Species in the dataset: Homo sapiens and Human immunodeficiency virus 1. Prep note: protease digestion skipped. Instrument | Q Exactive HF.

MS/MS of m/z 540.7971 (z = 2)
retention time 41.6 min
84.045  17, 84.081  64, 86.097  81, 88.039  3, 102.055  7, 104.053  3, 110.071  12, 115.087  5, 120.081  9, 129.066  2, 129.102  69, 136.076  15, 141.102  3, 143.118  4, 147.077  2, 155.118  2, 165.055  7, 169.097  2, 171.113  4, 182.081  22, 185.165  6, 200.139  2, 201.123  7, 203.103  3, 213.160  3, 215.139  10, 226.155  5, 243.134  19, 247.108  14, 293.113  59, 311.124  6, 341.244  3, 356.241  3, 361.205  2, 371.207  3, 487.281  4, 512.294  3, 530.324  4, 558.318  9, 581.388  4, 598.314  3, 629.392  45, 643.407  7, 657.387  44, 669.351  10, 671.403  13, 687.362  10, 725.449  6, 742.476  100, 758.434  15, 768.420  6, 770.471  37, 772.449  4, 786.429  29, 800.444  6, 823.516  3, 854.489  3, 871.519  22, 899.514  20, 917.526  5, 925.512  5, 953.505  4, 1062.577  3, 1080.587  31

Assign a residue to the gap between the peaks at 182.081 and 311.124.
Measured gap 129.043 versus residue mass 129.043: a match to glutamate (E).

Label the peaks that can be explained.
84.05 (immonium E-H2O) | 84.08 (immonium K-NH3) | 86.10 (immonium L/I) | 102.06 (immonium E) | 104.05 (immonium M) | 136.08 (immonium Y) | 182.08 (y1) | 293.11 (y2-H2O) | 311.12 (y2) | 356.24 (b3) | 487.28 (b4) | 530.32 (a5) | 558.32 (b5) | 629.39 (a6) | 657.39 (b6) | 742.48 (a7) | 770.47 (b7) | 871.52 (a8) | 899.51 (b8) | 1080.59 (parent)

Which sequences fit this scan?
RAKMAVIEY
Estimated probability: 0.99

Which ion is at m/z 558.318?
The peak at m/z 558.318 is assigned to b5, which represents the first 5 residues (RAKMA), charge 1+.

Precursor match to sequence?
The theoretical m/z is 540.7972, which gives an error of -0.1 ppm.

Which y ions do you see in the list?
y1 and y2.

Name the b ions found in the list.
b3, b4, b5, b6, b7 and b8.